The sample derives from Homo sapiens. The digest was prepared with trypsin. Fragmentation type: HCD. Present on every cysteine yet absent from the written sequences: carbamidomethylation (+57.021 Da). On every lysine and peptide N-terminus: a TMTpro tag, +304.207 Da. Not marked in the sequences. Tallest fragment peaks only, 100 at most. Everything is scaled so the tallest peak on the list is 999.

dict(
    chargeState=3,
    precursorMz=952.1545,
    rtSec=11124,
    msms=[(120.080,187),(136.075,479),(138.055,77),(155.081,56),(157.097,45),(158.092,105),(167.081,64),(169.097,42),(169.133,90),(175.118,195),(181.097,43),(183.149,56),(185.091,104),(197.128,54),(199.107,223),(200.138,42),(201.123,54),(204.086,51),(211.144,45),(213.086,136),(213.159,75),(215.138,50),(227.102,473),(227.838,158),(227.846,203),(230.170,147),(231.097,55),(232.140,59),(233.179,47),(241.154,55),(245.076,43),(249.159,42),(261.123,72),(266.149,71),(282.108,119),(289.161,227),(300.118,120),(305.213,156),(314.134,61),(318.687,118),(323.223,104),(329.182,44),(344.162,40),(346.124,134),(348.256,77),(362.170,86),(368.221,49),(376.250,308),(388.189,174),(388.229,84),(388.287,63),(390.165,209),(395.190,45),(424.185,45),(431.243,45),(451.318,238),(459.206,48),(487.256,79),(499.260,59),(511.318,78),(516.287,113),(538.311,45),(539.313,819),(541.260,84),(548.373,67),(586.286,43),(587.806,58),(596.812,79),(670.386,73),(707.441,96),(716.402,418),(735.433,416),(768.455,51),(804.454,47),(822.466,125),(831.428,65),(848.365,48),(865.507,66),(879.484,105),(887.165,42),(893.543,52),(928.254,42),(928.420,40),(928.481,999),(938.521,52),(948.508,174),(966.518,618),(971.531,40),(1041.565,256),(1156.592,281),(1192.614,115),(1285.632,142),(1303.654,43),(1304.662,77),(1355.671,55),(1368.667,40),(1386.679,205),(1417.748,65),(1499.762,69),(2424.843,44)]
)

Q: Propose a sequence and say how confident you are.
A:
1. AYPVSGSPEYLTEDLPDSIQVGGR - very high

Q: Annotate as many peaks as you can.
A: 175.118 [y1] | 232.140 [y2] | 289.161 [y3] | 388.229 [y4] | 516.287 [y5] | 716.402 [y7] | 831.428 [y8] | 928.481 [y9] | 1041.565 [y10] | 1156.592 [y11] | 1285.632 [y12] | 1386.679 [y13] | 1499.762 [y14] | 376.250 [b1] | 539.313 [b2] | 735.433 [b4] | 822.466 [b5] | 879.484 [b6] | 966.518 [b7] | 1192.614 [b9] | 1355.671 [b10] | 158.092 [y1-NH3] | 499.260 [y5-NH3] | 1368.667 [y13-H2O] | 804.454 [b5-H2O] | 948.508 [b7-H2O] | 348.256 [a1] | 511.318 [a2] | 707.441 [a4] | 938.521 [a7] | 157.097 [int(VG)] | 167.081 [int(SP-H2O)] | 169.133 [int(PV-CO)] | 183.149 [int(LP-CO)] | 185.091 [int(SP)] | 197.128 [int(PV)] | 199.107 [int(PE-CO)] | 201.123 [int(SI)] | 211.144 [int(LP)] | 213.086 [int(PD)] | 215.138 [int(LT)] | 227.102 [int(PE)] | 231.097 [int(TE)] | 245.076 [int(ED)] | 261.123 [int(YP)] | 282.108 [int(PDS-H2O)] | 300.118 [int(PDS)] | 314.134 [int(SPE)] | 329.182 [int(SIQ)] | 346.124 [int(TED)] | 390.165 [int(PEY)] | 459.206 [int(LTED)] | 541.260 [int(PDSIQ)] | 136.075 [immonium Y] | 305.213 [intact tag]

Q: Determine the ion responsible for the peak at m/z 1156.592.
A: mz=1156.592; ion=y11; description=the last 11 residues (DLPDSIQVGGR), charge 1+

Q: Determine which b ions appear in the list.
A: b1, b2, b4, b5, b6, b7, b9 and b10.

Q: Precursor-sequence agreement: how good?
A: The error is +2.1 ppm relative to the theoretical m/z of 952.1525.

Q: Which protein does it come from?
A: PHD finger protein 3 (PHF3, Q92576), residues 1225 to 1248.